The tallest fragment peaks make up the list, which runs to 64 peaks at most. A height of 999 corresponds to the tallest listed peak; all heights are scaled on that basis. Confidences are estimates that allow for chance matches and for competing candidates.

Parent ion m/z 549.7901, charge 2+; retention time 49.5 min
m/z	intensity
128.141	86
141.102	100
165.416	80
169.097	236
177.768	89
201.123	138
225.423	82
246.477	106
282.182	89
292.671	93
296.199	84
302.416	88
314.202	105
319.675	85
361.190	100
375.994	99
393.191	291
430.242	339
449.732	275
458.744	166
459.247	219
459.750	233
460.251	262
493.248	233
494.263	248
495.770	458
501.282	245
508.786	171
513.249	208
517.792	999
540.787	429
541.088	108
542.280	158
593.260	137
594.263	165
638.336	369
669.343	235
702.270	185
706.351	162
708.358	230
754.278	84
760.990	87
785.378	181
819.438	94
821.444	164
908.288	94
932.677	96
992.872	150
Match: LSIM(ox)HAPSAR [0.99]
Modified residues: oxidation on M4; Monoisotopic mass: 1097.5652 Da; Share of listed intensity explained: 45%; Protein match: Acetyl-CoA hydrolase (ACH1, P32316); Location: 406-415; Residues whose order the peaks leave open: P7-R10
Interpreted peaks: 430.242 (y4), 501.282 (y5), 638.336 (y6), 319.675 (y6^2), 785.378 (y7), 393.191 (y7^2), 449.732 (y8^2), 493.248 (y9^2), 201.123 (b2), 314.202 (b3), 669.343 (b6), 361.190 (y7-64^2), 296.199 (b3-18), 517.792 (p-64^2), 540.787 (p-18^2)

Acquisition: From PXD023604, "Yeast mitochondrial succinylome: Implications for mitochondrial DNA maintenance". Sample organism: Saccharomyces cerevisiae. Sample details: material: mitochondria (mitoplasts); genotype: wild type; extract: anti-succinyllysine enrichment. Protease for the digest: trypsin. Run on LTQ Orbitrap Elite, fragmented with HCD.